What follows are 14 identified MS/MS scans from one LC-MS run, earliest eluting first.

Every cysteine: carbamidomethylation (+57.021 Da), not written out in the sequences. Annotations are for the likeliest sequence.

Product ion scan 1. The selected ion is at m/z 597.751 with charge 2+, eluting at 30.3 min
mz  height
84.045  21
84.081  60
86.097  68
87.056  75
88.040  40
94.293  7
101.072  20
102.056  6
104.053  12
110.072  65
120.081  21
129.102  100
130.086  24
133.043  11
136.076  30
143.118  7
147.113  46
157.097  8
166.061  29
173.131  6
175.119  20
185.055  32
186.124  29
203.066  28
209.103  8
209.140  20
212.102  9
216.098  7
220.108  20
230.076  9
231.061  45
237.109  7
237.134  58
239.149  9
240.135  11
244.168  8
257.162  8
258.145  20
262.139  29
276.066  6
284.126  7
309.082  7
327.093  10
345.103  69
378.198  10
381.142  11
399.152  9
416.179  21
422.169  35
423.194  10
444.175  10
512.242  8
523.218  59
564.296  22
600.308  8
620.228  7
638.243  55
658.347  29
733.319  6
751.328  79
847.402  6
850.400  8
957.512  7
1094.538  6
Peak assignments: 147.11 = y1, 262.14 = y2, 422.17 = y3, 523.22 = y4, 638.24 = y5, 751.33 = y6, 850.40 = y7, 231.06 = b2, 345.10 = b3, 444.18 = b4, 129.10 = y1-H2O, 130.09 = y1-NH3, 620.23 = y5-H2O, 733.32 = y6-H2O, 327.09 = b3-H2O, 88.04 = a1, 203.07 = a2, 416.18 = a4, 230.08 = int. DN, 276.07 = int. CD, 84.08 = imm. K-NH3, 86.10 = imm. L/I, 87.06 = imm. N, 133.04 = imm. C(cam)
What it could be: {"DDNVIDTCDK": "almost certain"}
Observed mass: 1193.487 Da | Residues the ladder does not order: none

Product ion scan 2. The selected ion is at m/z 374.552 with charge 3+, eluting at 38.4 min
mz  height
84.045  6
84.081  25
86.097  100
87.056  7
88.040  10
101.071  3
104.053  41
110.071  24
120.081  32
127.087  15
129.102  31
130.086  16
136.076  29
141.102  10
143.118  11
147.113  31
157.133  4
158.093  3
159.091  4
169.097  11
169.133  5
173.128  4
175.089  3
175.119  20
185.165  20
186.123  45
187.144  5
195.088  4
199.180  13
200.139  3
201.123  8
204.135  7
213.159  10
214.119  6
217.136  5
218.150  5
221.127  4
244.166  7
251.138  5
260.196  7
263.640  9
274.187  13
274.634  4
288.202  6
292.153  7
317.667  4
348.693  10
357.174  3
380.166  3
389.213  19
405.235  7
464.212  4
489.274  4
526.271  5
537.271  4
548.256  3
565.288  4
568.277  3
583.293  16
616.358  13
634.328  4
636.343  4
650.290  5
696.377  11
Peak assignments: 147.11 = y1, 204.14 = y2, 389.21 = y5, 526.27 = y6, 263.64 = y6++, 583.29 = y7, 292.15 = y7++, 696.38 = y8, 348.69 = y8++, 405.24 = y9++, 214.12 = b2, 129.10 = y1-H2O, 130.09 = y1-NH3, 87.06 = a1, 186.12 = a2, 185.17 = int. VL-CO, 195.09 = int. GH, 213.16 = int. VL, 84.08 = imm. K-NH3, 86.10 = imm. L/I, 110.07 = imm. H
What it could be: {"NVVLLGHGGAGK": "almost certain"}
Observed mass: 1120.634 Da | Residues the ladder does not order: N1-V2, G8-A10

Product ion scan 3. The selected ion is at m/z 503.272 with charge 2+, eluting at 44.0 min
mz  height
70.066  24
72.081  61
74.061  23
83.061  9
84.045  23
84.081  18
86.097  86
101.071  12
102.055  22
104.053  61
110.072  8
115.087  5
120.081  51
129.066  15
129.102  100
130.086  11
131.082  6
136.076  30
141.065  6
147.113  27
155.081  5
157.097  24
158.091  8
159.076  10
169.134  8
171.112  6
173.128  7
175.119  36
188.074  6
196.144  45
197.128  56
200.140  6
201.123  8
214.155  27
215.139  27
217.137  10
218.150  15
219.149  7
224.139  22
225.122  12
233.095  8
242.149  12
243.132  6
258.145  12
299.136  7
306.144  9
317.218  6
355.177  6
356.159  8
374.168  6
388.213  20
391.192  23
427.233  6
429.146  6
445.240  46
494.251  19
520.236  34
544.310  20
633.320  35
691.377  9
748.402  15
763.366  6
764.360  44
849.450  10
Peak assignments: 147.11 = y1, 445.24 = y5, 544.31 = y6, 691.38 = y7, 748.40 = y8, 849.45 = y9, 157.10 = b2, 258.15 = b3, 130.09 = y1-NH3, 427.23 = y5-H2O, 129.10 = a2, 299.14 = int. GPGS, 306.14 = int. TGF, 70.07 = imm. P, 72.08 = imm. V, 74.06 = imm. T, 84.08 = imm. K-NH3, 120.08 = imm. F
What it could be: {"GVTGFVGPGSK": "almost certain"}
Observed mass: 1004.529 Da | Residues the ladder does not order: G1-V2, G7-S10

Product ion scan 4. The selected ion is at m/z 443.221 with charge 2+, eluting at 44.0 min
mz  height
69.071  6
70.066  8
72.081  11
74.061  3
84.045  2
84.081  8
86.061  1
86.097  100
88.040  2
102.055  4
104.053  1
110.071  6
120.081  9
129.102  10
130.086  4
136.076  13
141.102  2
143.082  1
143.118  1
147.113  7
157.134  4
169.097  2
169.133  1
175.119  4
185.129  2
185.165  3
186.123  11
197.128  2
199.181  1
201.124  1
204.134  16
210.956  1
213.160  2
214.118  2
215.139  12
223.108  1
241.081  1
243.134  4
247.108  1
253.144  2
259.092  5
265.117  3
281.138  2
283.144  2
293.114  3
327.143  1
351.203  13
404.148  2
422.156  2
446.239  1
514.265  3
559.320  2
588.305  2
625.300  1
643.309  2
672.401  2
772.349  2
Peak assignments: 147.11 = y1, 204.13 = y2, 351.20 = y3, 514.27 = y4, 643.31 = y5, 772.35 = y6, 243.13 = b2, 129.10 = y1-H2O, 130.09 = y1-NH3, 186.12 = y2-H2O, 625.30 = y5-H2O, 215.14 = a2, 241.08 = int. EE-H2O, 259.09 = int. EE, 265.12 = int. EY-CO, 293.11 = int. EY, 404.15 = int. EEY-H2O, 422.16 = int. EEY, 84.05 = imm. E-H2O, 84.08 = imm. K-NH3, 86.10 = imm. L/I, 102.06 = imm. E, 120.08 = imm. F, 136.08 = imm. Y
What it could be: {"IEEYFGK": "almost certain"}
Observed mass: 884.427 Da | Residues the ladder does not order: none

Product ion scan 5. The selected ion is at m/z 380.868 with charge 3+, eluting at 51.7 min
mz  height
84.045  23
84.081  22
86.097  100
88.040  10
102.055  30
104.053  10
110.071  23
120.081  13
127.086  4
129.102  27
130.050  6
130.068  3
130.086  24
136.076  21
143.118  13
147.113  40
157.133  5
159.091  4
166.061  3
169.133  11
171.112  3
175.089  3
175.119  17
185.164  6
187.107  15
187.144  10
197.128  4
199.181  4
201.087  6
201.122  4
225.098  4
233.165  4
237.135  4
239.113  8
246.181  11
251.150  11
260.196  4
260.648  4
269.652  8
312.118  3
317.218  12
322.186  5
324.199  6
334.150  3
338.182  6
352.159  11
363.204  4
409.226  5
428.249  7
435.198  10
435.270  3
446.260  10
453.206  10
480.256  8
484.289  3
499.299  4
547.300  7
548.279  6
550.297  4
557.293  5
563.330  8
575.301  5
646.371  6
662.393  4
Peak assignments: 147.11 = y1, 246.18 = y2, 317.22 = y3, 446.26 = y4, 575.30 = y5, 352.16 = b3, 453.21 = b4, 129.10 = y1-H2O, 130.09 = y1-NH3, 428.25 = y4-H2O, 557.29 = y5-H2O, 334.15 = b3-H2O, 435.20 = b4-H2O, 548.28 = b5-H2O, 88.04 = a1, 187.11 = a2, 143.12 = int. AV-CO, 171.11 = int. AV, 201.09 = int. EA, 237.14 = int. VH, 239.11 = int. HT, 338.18 = int. VHT, 84.05 = imm. E-H2O, 84.08 = imm. K-NH3, 86.10 = imm. L/I, 102.06 = imm. E, 110.07 = imm. H
What it could be: {"DVHTLEEAVK": "almost certain"}
Observed mass: 1139.582 Da | Residues the ladder does not order: D1-H3

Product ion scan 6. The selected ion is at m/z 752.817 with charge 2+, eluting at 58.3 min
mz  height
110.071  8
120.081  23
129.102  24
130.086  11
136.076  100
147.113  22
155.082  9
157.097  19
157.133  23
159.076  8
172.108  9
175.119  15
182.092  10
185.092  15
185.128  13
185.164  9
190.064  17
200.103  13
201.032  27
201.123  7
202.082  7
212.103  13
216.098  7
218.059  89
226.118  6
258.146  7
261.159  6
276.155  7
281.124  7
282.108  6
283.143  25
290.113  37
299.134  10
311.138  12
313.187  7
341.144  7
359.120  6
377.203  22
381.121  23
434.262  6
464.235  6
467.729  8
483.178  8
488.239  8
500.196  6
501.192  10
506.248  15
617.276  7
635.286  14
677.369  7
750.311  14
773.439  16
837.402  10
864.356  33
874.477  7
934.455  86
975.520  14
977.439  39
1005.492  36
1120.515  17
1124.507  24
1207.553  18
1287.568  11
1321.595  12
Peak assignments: 147.11 = y1, 276.16 = y2, 377.20 = y3, 506.25 = y4, 750.31 = y6, 864.36 = y7, 977.44 = y8, 1124.51 = y9, 1287.57 = y10, 218.06 = b2, 381.12 = b3, 129.10 = y1-H2O, 130.09 = y1-NH3, 258.15 = y2-H2O, 488.24 = y4-H2O, 635.29 = y10-H2O++, 190.06 = a2, 261.16 = int. FL, 283.14 = int. YF-CO, 311.14 = int. YF, 359.12 = int. NED, 120.08 = imm. F, 136.08 = imm. Y
What it could be: {"GCYFLNEDETEK": "highly likely", "GCYFLNDEETEK": "less likely"}
Observed mass: 1503.619 Da | Residues the ladder does not order: G1-C2, E7-D8

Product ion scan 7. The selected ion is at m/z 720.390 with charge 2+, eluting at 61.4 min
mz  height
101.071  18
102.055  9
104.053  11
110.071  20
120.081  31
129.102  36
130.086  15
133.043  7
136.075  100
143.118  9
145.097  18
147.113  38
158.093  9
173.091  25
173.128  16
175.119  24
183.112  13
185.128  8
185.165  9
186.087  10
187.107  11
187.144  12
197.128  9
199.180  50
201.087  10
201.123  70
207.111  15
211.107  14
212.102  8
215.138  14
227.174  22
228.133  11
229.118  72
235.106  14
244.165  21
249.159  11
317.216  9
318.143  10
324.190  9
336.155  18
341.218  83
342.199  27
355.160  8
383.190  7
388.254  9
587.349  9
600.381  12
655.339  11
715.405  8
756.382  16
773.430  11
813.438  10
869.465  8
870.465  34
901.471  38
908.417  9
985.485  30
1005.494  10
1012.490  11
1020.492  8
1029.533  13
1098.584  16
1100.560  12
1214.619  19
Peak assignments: 147.11 = y1, 317.22 = y3, 388.25 = y4, 587.35 = y6, 813.44 = y8, 870.47 = y9, 985.49 = y10, 1098.58 = y11, 229.12 = b2, 342.20 = b3, 129.10 = y1-H2O, 130.09 = y1-NH3, 211.11 = b2-H2O, 324.19 = b3-H2O, 102.06 = a1, 201.12 = a2, 355.16 = int. GPEA, 383.19 = int. IDGP, 101.07 = imm. Q
What it could be: {"EVIIDGPEAQAAVK": "almost certain"}
Observed mass: 1438.765 Da | Residues the ladder does not order: E1-V2, P7-E8, A9-Q10, A12-V13

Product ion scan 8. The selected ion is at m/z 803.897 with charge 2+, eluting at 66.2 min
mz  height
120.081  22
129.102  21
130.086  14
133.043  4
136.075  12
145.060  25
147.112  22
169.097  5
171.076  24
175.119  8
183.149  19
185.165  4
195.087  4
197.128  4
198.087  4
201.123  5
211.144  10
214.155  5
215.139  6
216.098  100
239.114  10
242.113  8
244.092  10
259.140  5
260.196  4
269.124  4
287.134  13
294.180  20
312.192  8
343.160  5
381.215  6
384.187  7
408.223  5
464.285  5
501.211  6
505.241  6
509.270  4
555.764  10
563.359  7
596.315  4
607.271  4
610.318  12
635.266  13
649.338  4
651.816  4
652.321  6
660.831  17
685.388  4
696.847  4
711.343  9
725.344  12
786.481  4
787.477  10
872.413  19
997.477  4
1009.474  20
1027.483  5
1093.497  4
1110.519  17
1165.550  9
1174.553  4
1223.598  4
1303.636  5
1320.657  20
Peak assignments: 147.11 = y1, 294.18 = y2, 408.22 = y3, 509.27 = y4, 610.32 = y5, 725.34 = y6, 872.41 = y7, 1009.47 = y8, 505.24 = y8++, 1110.52 = y9, 555.76 = y9++, 1223.60 = y10, 1320.66 = y11, 660.83 = y11++, 145.06 = b2, 216.10 = b3, 287.13 = b4, 384.19 = b5, 997.48 = b10, 129.10 = y1-H2O, 130.09 = y1-NH3, 1093.50 = y9-NH3, 1303.64 = y11-NH3, 652.32 = y11-NH3++, 198.09 = b3-H2O, 269.12 = b4-H2O, 259.14 = a4, 169.10 = int. AP, 183.15 = int. PI-CO, 197.13 = int. IT-H2O, 211.14 = int. PI, 215.14 = int. IT, 239.11 = int. TH, 312.19 = int. PIT, 501.21 = int. THFD, 596.32 = int. PITHF, 711.34 = int. PITHFD, 120.08 = imm. F
What it could be: {"SGAAPITHFDTTNFK": "almost certain"}
Observed mass: 1605.779 Da | Residues the ladder does not order: S1-G2

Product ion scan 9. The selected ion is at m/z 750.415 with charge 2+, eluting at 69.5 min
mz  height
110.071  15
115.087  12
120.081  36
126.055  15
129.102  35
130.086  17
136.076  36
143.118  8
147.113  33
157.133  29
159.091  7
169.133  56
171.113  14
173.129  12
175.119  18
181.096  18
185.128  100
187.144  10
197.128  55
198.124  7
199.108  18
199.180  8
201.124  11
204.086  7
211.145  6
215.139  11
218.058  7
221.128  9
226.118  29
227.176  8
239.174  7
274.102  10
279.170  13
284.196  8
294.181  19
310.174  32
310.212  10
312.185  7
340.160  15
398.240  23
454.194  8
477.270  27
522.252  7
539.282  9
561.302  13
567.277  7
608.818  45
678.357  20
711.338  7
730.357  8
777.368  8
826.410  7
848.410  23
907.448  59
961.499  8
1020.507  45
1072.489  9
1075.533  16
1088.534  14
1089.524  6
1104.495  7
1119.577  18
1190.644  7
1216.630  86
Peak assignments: 147.11 = y1, 310.17 = y2, 522.25 = y4, 678.36 = y5, 1020.51 = y8, 1119.58 = y9, 1216.63 = y10, 608.82 = y10++, 185.13 = b2, 284.20 = b3, 1190.64 = b11, 129.10 = y1-H2O, 130.09 = y1-NH3, 157.13 = a2, 310.21 = int. PVI, 539.28 = int. PVIND, 136.08 = imm. Y
What it could be: {"LAVPVINDRPDYK": "almost certain"}
Observed mass: 1498.815 Da | Residues the ladder does not order: L1-A2, I6-D8, P10-D11

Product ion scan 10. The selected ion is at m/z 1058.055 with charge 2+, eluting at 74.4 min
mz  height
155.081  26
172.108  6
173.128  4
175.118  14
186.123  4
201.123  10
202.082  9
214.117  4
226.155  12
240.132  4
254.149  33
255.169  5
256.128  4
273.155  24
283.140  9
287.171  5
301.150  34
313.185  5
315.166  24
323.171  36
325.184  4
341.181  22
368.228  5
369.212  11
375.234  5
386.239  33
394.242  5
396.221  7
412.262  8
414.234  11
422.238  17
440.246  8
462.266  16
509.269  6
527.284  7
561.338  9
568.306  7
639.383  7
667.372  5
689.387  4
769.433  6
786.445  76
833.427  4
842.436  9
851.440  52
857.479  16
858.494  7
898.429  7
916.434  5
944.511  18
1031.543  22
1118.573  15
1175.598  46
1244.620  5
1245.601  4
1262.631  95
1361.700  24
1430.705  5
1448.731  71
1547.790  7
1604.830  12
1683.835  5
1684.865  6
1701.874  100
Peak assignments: 175.12 = y1, 375.23 = y3, 462.27 = y4, 561.34 = y5, 689.39 = y7, 786.45 = y8, 857.48 = y9, 944.51 = y10, 1031.54 = y11, 1118.57 = y12, 1175.60 = y13, 1262.63 = y14, 1361.70 = y15, 1448.73 = y16, 1547.79 = y17, 1604.83 = y18, 1701.87 = y19, 851.44 = y19++, 201.12 = b2, 315.17 = b4, 414.23 = b5, 568.31 = b7, 667.37 = b8, 1244.62 = y14-H2O, 1245.60 = y14-NH3, 842.44 = y19-H2O++, 240.13 = b3-H2O, 396.22 = b5-H2O, 173.13 = a2, 287.17 = a4, 386.24 = a5, 639.38 = a8, 155.08 = int. PG, 202.08 = int. SGG, 214.12 = int. GGV, 254.15 = int. GVP, 256.13 = int. SAP, 301.15 = int. SGGV, 325.18 = int. PGAV, 341.18 = int. PGVS, 440.25 = int. PGVSV, 527.28 = int. PGVSVS
What it could be: {"LSGGVPGVSVSGSSSAPGAVSSIR": "almost certain"}
Observed mass: 2114.095 Da | Residues the ladder does not order: L1-S2, G18-A19, S22-I23

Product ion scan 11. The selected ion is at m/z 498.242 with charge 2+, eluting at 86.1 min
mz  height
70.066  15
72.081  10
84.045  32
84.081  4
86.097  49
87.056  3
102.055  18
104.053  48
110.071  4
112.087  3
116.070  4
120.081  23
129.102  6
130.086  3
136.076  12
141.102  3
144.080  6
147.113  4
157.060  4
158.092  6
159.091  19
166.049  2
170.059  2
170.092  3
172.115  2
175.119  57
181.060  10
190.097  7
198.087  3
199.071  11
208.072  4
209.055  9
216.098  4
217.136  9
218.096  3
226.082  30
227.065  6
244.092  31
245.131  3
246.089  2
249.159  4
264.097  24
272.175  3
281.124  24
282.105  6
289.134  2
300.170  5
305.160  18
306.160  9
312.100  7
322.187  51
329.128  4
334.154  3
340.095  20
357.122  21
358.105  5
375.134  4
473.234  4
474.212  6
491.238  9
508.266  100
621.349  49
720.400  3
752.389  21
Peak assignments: 175.12 = y1, 322.19 = y2, 508.27 = y3, 621.35 = y4, 752.39 = y5, 244.09 = b2, 375.13 = b3, 158.09 = y1-NH3, 305.16 = y2-NH3, 491.24 = y3-NH3, 226.08 = b2-H2O, 227.07 = b2-NH3, 357.12 = b3-H2O, 358.11 = b3-NH3, 102.06 = a1, 216.10 = a2, 217.14 = int. ML-CO, 218.10 = int. NM-CO, 245.13 = int. ML, 246.09 = int. NM, 272.18 = int. LW-CO, 300.17 = int. LW, 306.16 = int. WF-CO, 334.15 = int. WF, 84.05 = imm. E-H2O, 86.10 = imm. L/I, 87.06 = imm. N, 104.05 = imm. M, 112.09 = imm. R-NH3, 120.08 = imm. F, 159.09 = imm. W
What it could be: {"ENMLWFR": "almost certain"}
Observed mass: 994.469 Da | Residues the ladder does not order: E1-N2

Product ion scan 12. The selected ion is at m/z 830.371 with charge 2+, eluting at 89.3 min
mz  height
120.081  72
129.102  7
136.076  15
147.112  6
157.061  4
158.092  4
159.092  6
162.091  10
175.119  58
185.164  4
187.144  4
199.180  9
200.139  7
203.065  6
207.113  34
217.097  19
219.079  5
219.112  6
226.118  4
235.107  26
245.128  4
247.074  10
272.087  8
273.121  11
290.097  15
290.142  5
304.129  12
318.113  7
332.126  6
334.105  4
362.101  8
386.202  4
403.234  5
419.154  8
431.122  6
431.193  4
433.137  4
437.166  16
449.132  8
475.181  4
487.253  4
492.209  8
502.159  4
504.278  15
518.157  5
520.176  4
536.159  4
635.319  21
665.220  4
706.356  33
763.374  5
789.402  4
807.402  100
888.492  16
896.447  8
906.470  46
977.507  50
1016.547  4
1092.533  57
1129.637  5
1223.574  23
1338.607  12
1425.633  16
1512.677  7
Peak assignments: 175.12 = y1, 290.14 = y2, 403.23 = y3, 504.28 = y4, 635.32 = y5, 706.36 = y6, 807.40 = y7, 906.47 = y8, 977.51 = y9, 1092.53 = y10, 1223.57 = y11, 1338.61 = y12, 1425.63 = y13, 1512.68 = y14, 235.11 = b2, 437.17 = b4, 158.09 = y1-NH3, 273.12 = y2-NH3, 386.20 = y3-NH3, 487.25 = y4-NH3, 217.10 = b2-H2O, 304.13 = b3-H2O, 419.15 = b4-H2O, 665.22 = b6-H2O, 207.11 = a2, 203.07 = int. SD, 219.08 = int. DM-CO, 247.07 = int. DM, 272.09 = int. SSD-H2O, 290.10 = int. SSD, 318.11 = int. MDA, 334.11 = int. SDM, 362.10 = int. DMD, 433.14 = int. DMDA, 449.13 = int. SDMD, 120.08 = imm. F
What it could be: {"FSSDMDAVTAMTLDR": "almost certain"}
Observed mass: 1658.727 Da | Residues the ladder does not order: none

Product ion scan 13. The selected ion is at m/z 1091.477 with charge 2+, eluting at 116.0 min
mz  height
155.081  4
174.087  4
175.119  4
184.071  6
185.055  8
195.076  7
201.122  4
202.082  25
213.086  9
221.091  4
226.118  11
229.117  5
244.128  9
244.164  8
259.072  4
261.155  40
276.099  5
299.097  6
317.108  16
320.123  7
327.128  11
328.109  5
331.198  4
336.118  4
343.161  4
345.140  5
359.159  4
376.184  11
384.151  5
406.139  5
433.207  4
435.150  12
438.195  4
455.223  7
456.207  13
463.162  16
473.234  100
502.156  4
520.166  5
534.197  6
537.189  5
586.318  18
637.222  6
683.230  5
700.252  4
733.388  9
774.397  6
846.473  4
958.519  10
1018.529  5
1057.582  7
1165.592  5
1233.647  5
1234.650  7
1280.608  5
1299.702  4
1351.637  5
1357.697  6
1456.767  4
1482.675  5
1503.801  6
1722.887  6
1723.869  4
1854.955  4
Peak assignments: 261.16 = y2, 376.18 = y3, 473.23 = y4, 586.32 = y5, 733.39 = y6, 846.47 = y7, 1018.53 = y9, 1165.59 = y10, 1280.61 = y11, 1351.64 = y12, 1482.68 = y13, 202.08 = b2, 317.11 = b3, 537.19 = b5, 700.25 = b6, 244.13 = y2-NH3, 359.16 = y3-NH3, 455.22 = y4-H2O, 456.21 = y4-NH3, 184.07 = b2-H2O, 185.06 = b2-NH3, 299.10 = b3-H2O, 520.17 = b5-NH3, 683.23 = b6-NH3, 174.09 = a2, 201.12 = int. DI-CO, 213.09 = int. PD, 221.09 = int. YG, 229.12 = int. DI, 320.12 = int. DFG, 327.13 = int. PDN, 336.12 = int. DYG, 433.21 = int. FGDI, 435.15 = int. DFGD
What it could be: {"NSDYGYMADFGDIFLPDNK": "almost certain"}
Observed mass: 2180.939 Da | Residues the ladder does not order: N1-S2, Y4-G5, G11-D12, N18-K19

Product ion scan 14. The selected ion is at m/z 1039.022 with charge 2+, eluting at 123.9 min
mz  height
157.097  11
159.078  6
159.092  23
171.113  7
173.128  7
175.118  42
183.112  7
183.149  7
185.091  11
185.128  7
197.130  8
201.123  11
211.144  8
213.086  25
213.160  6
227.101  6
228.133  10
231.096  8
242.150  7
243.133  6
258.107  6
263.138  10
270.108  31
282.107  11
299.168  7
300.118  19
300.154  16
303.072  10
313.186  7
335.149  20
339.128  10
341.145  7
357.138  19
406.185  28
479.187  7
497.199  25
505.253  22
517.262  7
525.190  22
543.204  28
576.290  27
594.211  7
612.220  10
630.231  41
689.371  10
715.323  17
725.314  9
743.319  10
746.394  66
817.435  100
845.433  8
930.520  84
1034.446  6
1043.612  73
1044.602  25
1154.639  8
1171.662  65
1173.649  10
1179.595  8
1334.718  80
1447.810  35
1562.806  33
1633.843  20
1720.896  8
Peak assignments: 175.12 = y1, 335.15 = y2, 406.19 = y3, 505.25 = y4, 576.29 = y5, 689.37 = y6, 746.39 = y7, 817.44 = y8, 930.52 = y9, 1043.61 = y10, 1171.66 = y11, 1334.72 = y12, 1447.81 = y13, 1562.81 = y14, 1633.84 = y15, 1720.90 = y16, 185.09 = b2, 300.12 = b3, 357.14 = b4, 630.23 = b7, 743.32 = b8, 1034.45 = b10, 1154.64 = y11-NH3, 282.11 = b3-H2O, 339.13 = b4-H2O, 497.20 = b6-H2O, 612.22 = b7-H2O, 725.31 = b8-H2O, 157.10 = a2, 715.32 = a8, 171.11 = int. GL, 185.13 = int. IA, 213.09 = int. PD, 242.15 = int. QL, 270.11 = int. PDG, 300.15 = int. ADL, 313.19 = int. AGLA, 543.20 = int. PDGSAD
What it could be: {"SPDGSADLYQLIAGLAVACR": "almost certain"}
Observed mass: 2076.029 Da | Residues the ladder does not order: S1-P2

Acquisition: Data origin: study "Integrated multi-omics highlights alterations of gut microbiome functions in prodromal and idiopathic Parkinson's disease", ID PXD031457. Multi-omics study (metagenomics, metatranscriptomics, metabolomics and metaproteomics) of fecal microbiomes from people with Parkinson's disease, people with idiopathic REM sleep behaviour disorder (a prodrome of Parkinson's disease) and healthy controls. These runs are label-free metaproteomics of stool samples, aimed at functional differences of the gut microbiome between the groups. Sample details: organism: human gut metagenome; material: feces. The proteins underwent trypsin digestion. MS used: Q Exactive HF.